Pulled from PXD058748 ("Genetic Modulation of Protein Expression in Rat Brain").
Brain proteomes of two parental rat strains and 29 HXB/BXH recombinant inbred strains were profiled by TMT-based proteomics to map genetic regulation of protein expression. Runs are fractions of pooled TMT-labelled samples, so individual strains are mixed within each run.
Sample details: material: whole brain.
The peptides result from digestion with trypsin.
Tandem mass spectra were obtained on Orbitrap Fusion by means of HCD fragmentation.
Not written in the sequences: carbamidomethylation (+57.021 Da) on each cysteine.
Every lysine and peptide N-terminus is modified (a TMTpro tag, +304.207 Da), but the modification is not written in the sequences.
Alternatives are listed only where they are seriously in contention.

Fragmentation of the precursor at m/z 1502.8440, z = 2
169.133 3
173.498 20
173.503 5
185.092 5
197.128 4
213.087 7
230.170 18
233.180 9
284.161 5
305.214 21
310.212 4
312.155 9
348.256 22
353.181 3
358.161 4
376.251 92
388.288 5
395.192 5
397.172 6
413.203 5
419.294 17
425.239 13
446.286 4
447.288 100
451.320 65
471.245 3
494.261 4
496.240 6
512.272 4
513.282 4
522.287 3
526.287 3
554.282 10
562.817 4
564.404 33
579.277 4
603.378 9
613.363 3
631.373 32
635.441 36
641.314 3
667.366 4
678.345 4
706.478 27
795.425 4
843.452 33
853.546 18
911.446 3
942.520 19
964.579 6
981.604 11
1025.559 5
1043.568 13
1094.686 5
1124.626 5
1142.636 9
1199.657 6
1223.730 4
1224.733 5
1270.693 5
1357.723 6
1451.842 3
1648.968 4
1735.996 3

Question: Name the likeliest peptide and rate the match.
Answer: AAPSPDVTVGASPVLDEIQFAALK
Match confidence: almost certain

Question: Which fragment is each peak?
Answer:
| m/z | ion |
|---|---|
| 169.133 | int PV-CO |
| 185.092 | int PS |
| 197.128 | int PV |
| 213.087 | int PD |
| 284.161 | int SPV |
| 305.214 | tag ion |
| 310.212 | int PVL |
| 312.155 | int PDV |
| 348.256 | a1 |
| 353.181 | int APSP |
| 358.161 | int LDE |
| 376.251 | b1 |
| 397.172 | int PSPD |
| 413.203 | int PDVT |
| 419.294 | a2 |
| 425.239 | int PVLD |
| 447.288 | b2 |
| 451.320 | y1 |
| 471.245 | int LDEI |
| 496.240 | int PSPDV |
| 512.272 | int PDVTV |
| 554.282 | int PVLDE |
| 564.404 | y2 |
| 603.378 | a4 |
| 613.363 | b4-H2O |
| 631.373 | b4 |
| 635.441 | y3 |
| 667.366 | int PVLDEI |
| 706.478 | y4 |
| 843.452 | b6 |
| 853.546 | y5 |
| 942.520 | b7 |
| 964.579 | y6-NH3 |
| 981.604 | y6 |
| 1025.559 | b8-H2O |
| 1043.568 | b8 |
| 1094.686 | y7 |
| 1124.626 | b9-H2O |
| 1142.636 | b9 |
| 1199.657 | b10 |
| 1223.730 | y8 |
| 1224.733 | y8 iso1 |
| 1270.693 | b11 |
| 1357.723 | b12 |
| 1451.842 | y10 |